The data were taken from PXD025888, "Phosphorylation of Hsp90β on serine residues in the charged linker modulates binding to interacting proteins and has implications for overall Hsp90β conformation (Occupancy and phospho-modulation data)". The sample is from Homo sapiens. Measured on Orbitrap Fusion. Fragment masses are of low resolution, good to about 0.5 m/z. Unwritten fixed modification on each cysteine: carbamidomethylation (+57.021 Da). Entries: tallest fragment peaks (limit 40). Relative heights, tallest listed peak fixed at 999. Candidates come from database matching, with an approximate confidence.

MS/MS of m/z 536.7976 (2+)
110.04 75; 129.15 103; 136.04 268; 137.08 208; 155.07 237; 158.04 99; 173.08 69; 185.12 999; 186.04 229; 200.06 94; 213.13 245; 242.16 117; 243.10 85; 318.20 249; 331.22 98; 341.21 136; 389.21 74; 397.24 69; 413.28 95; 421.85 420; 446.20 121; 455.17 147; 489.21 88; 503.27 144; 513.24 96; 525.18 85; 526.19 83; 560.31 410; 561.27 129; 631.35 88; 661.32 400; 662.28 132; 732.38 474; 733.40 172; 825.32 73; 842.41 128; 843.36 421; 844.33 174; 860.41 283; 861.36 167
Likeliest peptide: VIQATGGGAYK[Label:13C(6)15N(2)] [0.99]
Precursor error: +0.2 ppm
Intensity explained: 77%
Protein's organism: Homo sapiens
Precursor neutral mass: 1071.581 Da
Matched peaks: Y immonium = 136.04, y1 = 155.07, a2 = 185.12, b2 = 213.13, y2 = 318.20, y7^2 = 331.22, b3 = 341.21, y3 = 389.21, y9-H2O^2 = 421.85, y4 = 446.20, y5 = 503.27, b5 = 513.24, y6 = 560.31, y6 iso1 = 561.27, y7 = 661.32, y7 iso1 = 662.28, y8 = 732.38, y8 iso1 = 733.40, y9-H2O = 842.41, y9-NH3 = 843.36, y9-NH3 iso1 = 844.33, y9 = 860.41, y9 iso1 = 861.36